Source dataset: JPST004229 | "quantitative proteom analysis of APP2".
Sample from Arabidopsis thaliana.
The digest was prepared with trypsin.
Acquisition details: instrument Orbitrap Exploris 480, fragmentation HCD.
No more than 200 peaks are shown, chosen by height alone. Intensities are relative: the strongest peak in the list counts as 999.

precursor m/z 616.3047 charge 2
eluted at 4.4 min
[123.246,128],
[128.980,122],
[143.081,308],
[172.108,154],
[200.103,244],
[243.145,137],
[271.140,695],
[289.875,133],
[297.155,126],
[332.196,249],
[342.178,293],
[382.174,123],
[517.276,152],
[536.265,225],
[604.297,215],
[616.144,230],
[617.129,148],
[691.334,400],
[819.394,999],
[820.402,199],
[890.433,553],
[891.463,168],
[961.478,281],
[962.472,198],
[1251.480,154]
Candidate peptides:
- AAQAAGASSGGAAGGK	99%
Explained intensity: 77%
Precursor neutral mass: 1230.595 Da
Residues the ladder does not order: G6-A7, G10-A12, A13-K16
Peaks accounted for:
143.081  b2
172.108  internal AQ-CO
200.103  internal AQ
243.145  a3
271.140  b3
332.196  y4
342.178  b4
517.276  y7
536.265  y14-H2O++
604.297  y8
691.334  y9
819.394  y11
820.402  y11 M+1
890.433  y12
961.478  y13